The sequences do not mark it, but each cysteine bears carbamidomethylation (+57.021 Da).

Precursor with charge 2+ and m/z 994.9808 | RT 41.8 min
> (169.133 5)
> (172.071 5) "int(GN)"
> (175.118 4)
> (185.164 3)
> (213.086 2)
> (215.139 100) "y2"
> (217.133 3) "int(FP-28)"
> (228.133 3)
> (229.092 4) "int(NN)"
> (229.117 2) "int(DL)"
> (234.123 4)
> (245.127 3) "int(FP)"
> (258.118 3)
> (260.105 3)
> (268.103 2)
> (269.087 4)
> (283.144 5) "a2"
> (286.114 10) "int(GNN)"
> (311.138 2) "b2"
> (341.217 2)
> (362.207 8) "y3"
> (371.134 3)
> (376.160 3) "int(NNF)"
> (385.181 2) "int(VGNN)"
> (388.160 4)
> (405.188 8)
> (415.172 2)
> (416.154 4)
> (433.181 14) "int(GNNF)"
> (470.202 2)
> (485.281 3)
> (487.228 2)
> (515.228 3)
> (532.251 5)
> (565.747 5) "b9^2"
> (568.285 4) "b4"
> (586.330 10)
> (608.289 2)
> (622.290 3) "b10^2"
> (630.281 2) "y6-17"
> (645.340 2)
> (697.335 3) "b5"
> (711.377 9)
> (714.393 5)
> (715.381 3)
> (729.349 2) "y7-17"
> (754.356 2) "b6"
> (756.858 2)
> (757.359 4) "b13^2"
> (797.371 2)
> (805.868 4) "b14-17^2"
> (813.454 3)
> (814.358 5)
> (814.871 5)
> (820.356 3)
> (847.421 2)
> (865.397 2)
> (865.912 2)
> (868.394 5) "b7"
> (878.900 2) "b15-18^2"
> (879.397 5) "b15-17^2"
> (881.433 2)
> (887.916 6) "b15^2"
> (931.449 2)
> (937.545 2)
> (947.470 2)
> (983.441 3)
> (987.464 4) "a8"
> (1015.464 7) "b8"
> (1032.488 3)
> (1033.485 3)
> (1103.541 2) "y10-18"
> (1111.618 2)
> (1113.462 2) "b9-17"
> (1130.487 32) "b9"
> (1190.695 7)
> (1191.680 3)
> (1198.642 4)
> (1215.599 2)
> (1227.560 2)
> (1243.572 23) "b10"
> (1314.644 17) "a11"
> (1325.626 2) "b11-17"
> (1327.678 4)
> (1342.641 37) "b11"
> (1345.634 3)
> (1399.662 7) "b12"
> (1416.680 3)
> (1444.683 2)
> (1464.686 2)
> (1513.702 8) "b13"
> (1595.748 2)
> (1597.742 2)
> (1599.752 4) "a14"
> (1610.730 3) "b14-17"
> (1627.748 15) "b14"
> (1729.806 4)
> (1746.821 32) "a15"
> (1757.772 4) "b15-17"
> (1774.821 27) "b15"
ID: FYTREGNFDLVGNNFPV
Reliability: near certain, 99%
Modified residues: none
Elemental formula: C92H129N23O27
Theoretical neutral mass: 1987.9428 Da
Precursor mass error: +2.1 ppm
Explained intensity: 70%
Cleavages seen: 13 of 16
Precursor neutral mass: 1987.947 Da

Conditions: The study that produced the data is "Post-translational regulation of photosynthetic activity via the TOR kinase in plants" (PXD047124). Taxonomy: Nicotiana benthamiana. Conditions of this sample: material: leaf; treatment: vehicle (DMSO). The protease here was trypsin. How were the spectra acquired? On Q Exactive, using HCD.